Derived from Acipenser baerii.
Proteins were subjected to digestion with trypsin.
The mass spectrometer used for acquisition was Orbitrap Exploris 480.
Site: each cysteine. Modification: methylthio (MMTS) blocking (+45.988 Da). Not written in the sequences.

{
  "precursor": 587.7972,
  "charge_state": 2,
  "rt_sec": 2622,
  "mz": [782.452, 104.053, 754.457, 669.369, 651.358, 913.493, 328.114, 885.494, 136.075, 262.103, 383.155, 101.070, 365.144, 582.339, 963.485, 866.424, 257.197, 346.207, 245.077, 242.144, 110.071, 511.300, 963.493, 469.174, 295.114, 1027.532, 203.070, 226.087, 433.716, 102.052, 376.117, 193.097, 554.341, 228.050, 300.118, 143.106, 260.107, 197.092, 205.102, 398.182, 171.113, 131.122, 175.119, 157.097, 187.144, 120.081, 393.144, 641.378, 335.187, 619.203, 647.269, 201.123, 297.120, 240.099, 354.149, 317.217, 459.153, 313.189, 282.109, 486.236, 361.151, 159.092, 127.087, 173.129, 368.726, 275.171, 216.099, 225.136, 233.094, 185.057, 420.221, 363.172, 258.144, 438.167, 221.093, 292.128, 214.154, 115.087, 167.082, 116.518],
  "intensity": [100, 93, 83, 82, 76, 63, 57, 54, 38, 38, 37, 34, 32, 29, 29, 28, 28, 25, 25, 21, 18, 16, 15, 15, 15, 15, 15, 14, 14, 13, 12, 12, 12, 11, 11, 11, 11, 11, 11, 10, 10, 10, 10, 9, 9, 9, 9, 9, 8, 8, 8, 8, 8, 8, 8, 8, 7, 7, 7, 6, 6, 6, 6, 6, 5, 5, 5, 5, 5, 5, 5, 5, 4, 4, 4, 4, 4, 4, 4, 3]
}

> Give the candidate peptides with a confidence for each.
RSPGLASIMNE
Confidence in the match: 0.99
Other contenders: none

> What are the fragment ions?
immonium M = 104.053; y2-NH3+ = 245.077; y2+ = 262.103; b7++ = 335.187; y3-NH3+ = 376.117; y3+ = 393.144; b5+ = 511.300; a6+ = 554.341; b6+ = 582.339; a7+ = 641.378; y6-NH3+ = 647.269; b7-H2O+ = 651.358; b7+ = 669.369; a8+ = 754.457; b8+ = 782.452; a9+ = 885.494; b9+ = 913.493; b10+ = 1027.532

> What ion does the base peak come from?
That peak, m/z 782.452, is b8+: the first 8 residues (RSPGLASI), charge 1+.

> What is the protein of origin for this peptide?
Vitellogenin (AOXY_G13921, A0AAD8D8W9, Acipenser oxyrinchus), residues 1480 to 1490.

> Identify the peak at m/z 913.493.
Identity of m/z 913.493: b9+ - the first 9 residues (RSPGLASIM), charge 1+.

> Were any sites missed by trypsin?
1 found, after R1.